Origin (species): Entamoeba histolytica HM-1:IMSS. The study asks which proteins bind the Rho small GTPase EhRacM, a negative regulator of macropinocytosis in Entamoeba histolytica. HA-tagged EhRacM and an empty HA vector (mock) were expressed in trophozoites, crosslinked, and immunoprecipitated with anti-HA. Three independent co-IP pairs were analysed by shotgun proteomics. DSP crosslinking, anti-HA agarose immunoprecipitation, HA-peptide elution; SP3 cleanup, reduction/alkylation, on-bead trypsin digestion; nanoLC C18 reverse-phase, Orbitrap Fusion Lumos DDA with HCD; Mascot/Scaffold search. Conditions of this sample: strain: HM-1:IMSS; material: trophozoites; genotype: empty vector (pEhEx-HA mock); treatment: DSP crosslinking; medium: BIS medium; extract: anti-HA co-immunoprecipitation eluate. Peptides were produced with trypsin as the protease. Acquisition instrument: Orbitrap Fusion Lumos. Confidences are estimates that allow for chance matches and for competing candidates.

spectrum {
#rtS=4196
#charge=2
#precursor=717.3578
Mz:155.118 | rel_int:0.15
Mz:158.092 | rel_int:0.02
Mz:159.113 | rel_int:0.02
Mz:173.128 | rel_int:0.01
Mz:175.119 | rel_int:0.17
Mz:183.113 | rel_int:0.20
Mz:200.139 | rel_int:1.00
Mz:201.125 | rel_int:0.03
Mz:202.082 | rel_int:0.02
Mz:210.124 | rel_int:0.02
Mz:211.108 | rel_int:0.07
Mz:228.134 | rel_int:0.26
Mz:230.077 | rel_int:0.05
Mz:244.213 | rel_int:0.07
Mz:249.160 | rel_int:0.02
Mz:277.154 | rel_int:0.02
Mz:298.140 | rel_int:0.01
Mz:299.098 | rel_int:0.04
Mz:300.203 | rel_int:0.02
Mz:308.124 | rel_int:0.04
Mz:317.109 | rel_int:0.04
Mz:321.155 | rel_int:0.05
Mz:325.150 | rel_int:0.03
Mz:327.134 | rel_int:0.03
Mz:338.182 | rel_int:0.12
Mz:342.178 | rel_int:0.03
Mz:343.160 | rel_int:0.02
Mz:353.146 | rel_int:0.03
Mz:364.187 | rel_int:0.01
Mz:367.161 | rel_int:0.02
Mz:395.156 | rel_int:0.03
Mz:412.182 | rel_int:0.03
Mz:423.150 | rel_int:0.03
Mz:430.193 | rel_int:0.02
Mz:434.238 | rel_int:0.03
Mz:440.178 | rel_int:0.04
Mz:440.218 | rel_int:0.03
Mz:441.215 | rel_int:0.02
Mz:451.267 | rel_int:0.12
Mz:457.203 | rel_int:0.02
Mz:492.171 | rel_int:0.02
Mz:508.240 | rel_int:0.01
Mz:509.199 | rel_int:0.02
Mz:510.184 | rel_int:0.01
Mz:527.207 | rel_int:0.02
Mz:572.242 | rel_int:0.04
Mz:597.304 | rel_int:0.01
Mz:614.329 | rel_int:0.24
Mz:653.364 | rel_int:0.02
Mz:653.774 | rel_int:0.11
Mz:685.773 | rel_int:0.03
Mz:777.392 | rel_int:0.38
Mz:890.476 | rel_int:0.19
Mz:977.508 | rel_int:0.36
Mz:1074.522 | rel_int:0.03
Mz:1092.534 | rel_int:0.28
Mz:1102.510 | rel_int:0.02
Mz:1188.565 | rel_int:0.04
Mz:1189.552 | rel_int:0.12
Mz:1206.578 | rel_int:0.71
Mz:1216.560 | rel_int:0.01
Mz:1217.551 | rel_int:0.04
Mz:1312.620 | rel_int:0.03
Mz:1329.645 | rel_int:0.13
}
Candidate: NLNDSLYYLYR [confident, 99%]
Mods: none; Elemental formula: C66H96N16O20; Precursor mass error: +1.7 ppm; Cleavages seen: 9 of 10
Assigned peaks:
y1-NH3 158.09
SL-CO internal 173.13
y1 175.12
SL-H2O internal 183.11
a2 200.14
SL internal 201.13
ND-CO internal 202.08
b2-H2O 210.12
b2-NH3 211.11
b2 228.13
ND internal 230.08
LY-CO internal 249.16
LY internal 277.15
NDS-H2O internal 299.10
NDS internal 317.11
y2-NH3 321.16
b3-NH3 325.15
YY internal 327.13
y2 338.18
b3 342.18
LND internal 343.16
SLY internal 364.19
LNDS internal 430.19
y3-NH3 434.24
b4-NH3 440.18
LYY internal 440.22
y3 451.27
b4 457.20
b5-NH3 527.21
y4-NH3 597.30
y4 614.33
y5 777.39
y6 890.48
y7 977.51
y8-H2O 1074.52
y8 1092.53
y9-H2O 1188.57
y9-NH3 1189.55
y9 1206.58